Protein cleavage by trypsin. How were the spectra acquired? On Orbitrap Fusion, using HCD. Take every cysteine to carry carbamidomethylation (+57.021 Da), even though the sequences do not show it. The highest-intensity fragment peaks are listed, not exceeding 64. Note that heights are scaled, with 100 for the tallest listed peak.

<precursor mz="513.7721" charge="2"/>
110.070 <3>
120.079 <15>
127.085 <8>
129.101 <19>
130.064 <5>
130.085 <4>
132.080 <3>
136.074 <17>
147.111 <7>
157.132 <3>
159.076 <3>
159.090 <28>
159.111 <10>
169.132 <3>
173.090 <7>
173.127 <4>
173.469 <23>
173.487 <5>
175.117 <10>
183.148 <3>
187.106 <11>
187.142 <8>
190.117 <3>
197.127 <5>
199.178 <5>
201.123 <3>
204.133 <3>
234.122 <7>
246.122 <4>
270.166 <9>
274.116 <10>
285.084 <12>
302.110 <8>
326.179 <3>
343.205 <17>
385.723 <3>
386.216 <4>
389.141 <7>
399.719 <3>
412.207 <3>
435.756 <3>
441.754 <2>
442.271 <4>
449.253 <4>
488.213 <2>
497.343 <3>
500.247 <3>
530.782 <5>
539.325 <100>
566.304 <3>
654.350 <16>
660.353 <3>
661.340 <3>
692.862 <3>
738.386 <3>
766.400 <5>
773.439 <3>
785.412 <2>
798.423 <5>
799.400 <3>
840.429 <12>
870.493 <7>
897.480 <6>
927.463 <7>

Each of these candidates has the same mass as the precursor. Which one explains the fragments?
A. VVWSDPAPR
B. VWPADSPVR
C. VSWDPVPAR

The answer is VSWDPVPAR, option C. b and y ions that find a matching peak: 3 for A, 2 for B and 10 for C.

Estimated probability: 0.99
Explained peaks: immonium W = 159.090, a(2) = 159.111, int PV-CO = 169.132, y(1) = 175.117, b(2) = 187.106, int PV = 197.127, int SW-CO = 246.122, y(5)++ = 270.166, int SW = 274.116, int WD = 302.110, y(3)-NH3 = 326.179, y(3) = 343.205, int SWD = 389.141, y(7)-NH3++ = 412.207, y(4) = 442.271, b(4) = 488.213, y(5) = 539.325, y(6) = 654.350, y(7) = 840.429, y(8) = 927.463